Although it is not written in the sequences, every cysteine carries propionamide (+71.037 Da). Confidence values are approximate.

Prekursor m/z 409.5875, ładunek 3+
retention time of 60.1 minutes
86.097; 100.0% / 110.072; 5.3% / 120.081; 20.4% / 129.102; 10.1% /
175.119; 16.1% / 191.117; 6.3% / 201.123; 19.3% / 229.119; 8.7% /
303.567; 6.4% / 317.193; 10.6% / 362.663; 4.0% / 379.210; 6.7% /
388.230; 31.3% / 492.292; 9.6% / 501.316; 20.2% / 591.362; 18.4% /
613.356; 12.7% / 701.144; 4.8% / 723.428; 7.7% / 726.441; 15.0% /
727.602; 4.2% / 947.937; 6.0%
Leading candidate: KLEELLLAAAR, probability 0.99
Chemical formula: C55H99N15O16
Calculated monoisotopic mass: 1225.7394 Da
Matched intensity: 60%
Bond coverage: 5 of 10
From protein: Oxysterol-binding protein (OSBPL1A, A0A3Q1MG93)
Protein positions: 140-150
Order not shown by the fragments: K1-L5
Assigned peaks: 86.097 = imm L/I | 175.119 = y1 | 317.193 = y3 | 388.230 = y4 | 501.316 = y5 | 613.356 = b5 | 726.441 = b6

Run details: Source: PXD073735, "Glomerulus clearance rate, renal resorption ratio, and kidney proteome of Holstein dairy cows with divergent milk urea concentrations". Sample organism: Bos taurus. The sample: strain: German Holstein; material: kidney cortex and medulla; medium: total mixed ration, 15% crude protein. The digesting enzyme was trypsin. Data were collected on Q Exactive HF.